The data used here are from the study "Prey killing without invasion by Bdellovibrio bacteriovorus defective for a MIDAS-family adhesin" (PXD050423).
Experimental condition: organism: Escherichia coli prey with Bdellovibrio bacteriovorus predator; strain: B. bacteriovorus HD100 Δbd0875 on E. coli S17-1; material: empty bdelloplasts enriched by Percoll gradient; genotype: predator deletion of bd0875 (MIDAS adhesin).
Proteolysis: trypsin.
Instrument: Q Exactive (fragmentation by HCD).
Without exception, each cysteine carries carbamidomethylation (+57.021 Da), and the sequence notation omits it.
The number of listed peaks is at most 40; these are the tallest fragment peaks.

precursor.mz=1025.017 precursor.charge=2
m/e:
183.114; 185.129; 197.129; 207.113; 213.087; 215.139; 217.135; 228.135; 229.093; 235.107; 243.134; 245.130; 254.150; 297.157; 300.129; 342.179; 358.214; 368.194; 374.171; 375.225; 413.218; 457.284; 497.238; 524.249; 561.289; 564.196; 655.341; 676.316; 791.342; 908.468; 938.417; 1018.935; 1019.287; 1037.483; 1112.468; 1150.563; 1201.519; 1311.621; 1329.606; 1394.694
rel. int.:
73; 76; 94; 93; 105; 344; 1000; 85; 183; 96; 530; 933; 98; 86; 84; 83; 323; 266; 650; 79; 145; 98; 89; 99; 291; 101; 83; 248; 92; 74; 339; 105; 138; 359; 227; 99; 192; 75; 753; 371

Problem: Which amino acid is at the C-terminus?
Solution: The residue is lysine (K).

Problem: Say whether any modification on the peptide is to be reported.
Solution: No.

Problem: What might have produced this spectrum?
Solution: LELGGNAPFIVFDDADLDK (confidence 0.99)

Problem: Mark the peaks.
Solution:
m/z 375.225: y3
m/z 561.289: y5
m/z 676.316: y6
m/z 791.342: y7
m/z 938.417: y8
m/z 1037.483: y9
m/z 1150.563: y10
m/z 1394.694: y12
m/z 243.134: b2
m/z 655.341: b7
m/z 215.139: a2
m/z 228.135: int(LGG)
m/z 229.093: int(GGN)
m/z 300.129: int(GGNA)
m/z 342.179: int(LGGN)
m/z 358.214: int(PFI)
m/z 457.284: int(PFIV)

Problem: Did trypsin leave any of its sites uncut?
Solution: No missed cleavages.

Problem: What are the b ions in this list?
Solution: b2 and b7.

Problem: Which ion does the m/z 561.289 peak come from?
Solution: Identity of m/z 561.289: y5 - the last 5 residues (ADLDK), charge 1+.